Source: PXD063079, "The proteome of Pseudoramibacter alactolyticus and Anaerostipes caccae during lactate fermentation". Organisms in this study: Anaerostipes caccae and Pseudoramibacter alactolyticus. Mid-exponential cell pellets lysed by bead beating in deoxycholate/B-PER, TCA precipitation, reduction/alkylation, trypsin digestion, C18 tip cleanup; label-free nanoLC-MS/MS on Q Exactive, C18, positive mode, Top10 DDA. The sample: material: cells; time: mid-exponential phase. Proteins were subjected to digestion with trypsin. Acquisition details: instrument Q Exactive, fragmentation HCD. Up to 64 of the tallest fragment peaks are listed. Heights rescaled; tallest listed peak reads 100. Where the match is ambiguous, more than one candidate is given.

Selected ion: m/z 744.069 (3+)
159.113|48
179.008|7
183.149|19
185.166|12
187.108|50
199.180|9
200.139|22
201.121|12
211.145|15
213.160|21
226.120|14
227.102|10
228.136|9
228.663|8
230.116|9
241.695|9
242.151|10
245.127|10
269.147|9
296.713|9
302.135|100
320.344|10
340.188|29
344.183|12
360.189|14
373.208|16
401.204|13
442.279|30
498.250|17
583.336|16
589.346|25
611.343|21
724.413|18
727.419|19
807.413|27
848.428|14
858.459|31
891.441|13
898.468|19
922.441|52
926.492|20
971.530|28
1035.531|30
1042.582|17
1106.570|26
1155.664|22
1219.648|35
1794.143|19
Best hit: SVDVPLETGILAIDAM(+15.99)FPIGR 99%
PTMs: oxidation on M16
Calculated monoisotopic mass: 2229.1715 Da
Cleavages seen: 12 of 20
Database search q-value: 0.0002
From protein: ATP synthase subunit alpha (atpA, B0MJ79)
Protein's organism: Anaerostipes caccae
Precursor neutral mass: 2229.185 Da
Peaks accounted for:
m/z 159.11: a2
m/z 183.15: internal PL-CO
m/z 187.11: b2
m/z 211.15: internal PL
m/z 245.13: internal FP
m/z 302.14: b3
m/z 340.19: internal PLE
m/z 344.18: internal LET
m/z 373.21: a4
m/z 401.20: b4
m/z 442.28: y4
m/z 498.25: b5
m/z 589.35: y5
m/z 611.34: b6
m/z 807.41: y7
m/z 858.46: y16-NH3 2+
m/z 922.44: y8
m/z 971.53: y9-CH4SO
m/z 1035.53: y9
m/z 1106.57: y10
m/z 1219.65: y11